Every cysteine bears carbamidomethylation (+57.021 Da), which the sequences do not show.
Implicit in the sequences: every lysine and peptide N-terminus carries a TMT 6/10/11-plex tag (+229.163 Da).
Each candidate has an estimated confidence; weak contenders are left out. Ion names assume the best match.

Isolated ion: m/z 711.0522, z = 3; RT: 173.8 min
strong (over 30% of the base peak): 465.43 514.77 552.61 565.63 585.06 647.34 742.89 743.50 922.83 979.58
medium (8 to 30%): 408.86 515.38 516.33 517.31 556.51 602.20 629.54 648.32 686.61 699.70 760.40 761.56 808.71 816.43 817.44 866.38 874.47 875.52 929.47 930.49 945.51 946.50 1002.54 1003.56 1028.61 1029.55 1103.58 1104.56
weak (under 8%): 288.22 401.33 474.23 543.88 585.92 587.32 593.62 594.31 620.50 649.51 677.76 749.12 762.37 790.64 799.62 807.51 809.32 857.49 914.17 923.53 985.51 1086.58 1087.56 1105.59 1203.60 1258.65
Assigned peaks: {"565.63": "b8²⁺", "585.06": "b9-H2O²⁺", "647.34": "y5", "465.43": "b6²⁺", "552.61": "y10²⁺", "514.77": "b7²⁺", "922.83": "b15²⁺", "742.89": "b12²⁺", "516.33": "y4", "808.71": "b13²⁺", "929.47": "b6", "629.54": "b10²⁺", "1028.61": "b7", "816.43": "b5", "1103.58": "y10", "930.49": "b6 isotope", "874.47": "y7", "866.38": "b14²⁺", "1002.54": "y9", "517.31": "y4 isotope", "408.86": "b5²⁺", "760.40": "y6", "556.51": "b8-H2O²⁺", "817.44": "b5 isotope", "602.20": "y11²⁺", "686.61": "b11²⁺", "945.51": "y8", "288.22": "y2", "401.33": "y3", "587.32": "b3", "620.50": "b10-H2O²⁺", "1086.58": "y10-NH3", "985.51": "y9-NH3"}
Ranking:
#1 QTQNDLVTGANLMDIIR 0.99
Modified residues: only the fixed ones
Precursor mass error: +2.0 ppm
Bonds covered: 12 of 16
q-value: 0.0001
Protein: Probable ATP-dependent RNA helicase DDX59 (DDX59, Q5T1V6)
Organism: Homo sapiens
Order not fixed by the main ion series: Q1-Q3, N4-D5, I16-R17

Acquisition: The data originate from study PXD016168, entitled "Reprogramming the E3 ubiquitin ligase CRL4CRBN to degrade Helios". The sample comes from Homo sapiens. The digest was prepared with trypsin. The spectra come from Orbitrap Fusion Lumos, and fragmentation was by CID. Fragments were measured at unit resolution, so match them within 0.5 m/z.